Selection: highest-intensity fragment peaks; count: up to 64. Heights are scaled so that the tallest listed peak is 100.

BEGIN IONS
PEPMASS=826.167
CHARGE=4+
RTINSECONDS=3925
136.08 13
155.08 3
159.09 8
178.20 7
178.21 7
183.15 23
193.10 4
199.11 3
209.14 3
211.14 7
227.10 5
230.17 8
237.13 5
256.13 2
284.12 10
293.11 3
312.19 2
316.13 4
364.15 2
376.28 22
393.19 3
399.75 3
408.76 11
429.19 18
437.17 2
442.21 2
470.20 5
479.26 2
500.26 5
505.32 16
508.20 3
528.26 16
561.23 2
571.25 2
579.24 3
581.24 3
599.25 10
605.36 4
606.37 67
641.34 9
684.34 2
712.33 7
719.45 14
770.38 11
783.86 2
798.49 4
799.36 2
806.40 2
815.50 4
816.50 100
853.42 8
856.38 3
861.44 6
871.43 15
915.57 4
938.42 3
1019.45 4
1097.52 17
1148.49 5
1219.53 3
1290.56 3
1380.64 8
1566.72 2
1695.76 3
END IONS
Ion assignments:
136.08 imm Y
155.08 int(PG)
159.09 imm W
183.15 int(PI-CO)
199.11 int(TP)
209.14 int(HV-CO)
211.14 int(PI)
227.10 int(PE)
230.17 tag ion
237.13 int(HV)
284.12 int(EPG)
293.11 int(YE)
312.19 int(PIT)
316.13 int(EW)
364.15 int(YEA)
376.28 y1
399.75 y5-H2O 2+
408.76 y5 2+
429.19 b3
437.17 int(SGYE)
470.20 int(PGEW)
479.26 int(HVIE)
500.26 a4
505.32 y2
528.26 b4
599.25 int(PGEWE)
606.37 y3
641.34 b5
712.33 int(PGEWEL)
719.45 y4
770.38 b6
783.86 b13 2+
798.49 y5-H2O
816.50 y5
853.42 b7-H2O
871.43 b7
915.57 y6
1097.52 b9
1380.64 b12
1566.72 b13
1695.76 b14
Putative peptide: YQHVIETPEPGEWELSGYEAAVPITEK(+229.16), high
Modified residues: a TMT 6/10/11-plex tag on K27
Matched intensity: 86%
Organism: Mus musculus
Observed mass: 3300.639 Da
Residues whose order the peaks leave open: Y1-H3, P8-E9, P10-E12, L15-A21

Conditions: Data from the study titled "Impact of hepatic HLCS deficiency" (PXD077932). Taxon: Mus musculus. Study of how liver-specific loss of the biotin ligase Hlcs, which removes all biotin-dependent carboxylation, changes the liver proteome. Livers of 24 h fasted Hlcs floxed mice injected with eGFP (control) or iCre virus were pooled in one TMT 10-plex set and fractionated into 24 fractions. The proteins underwent trypsin digestion. The peptide ions were fragmented by HCD; the mass spectrometer was Orbitrap Fusion Lumos.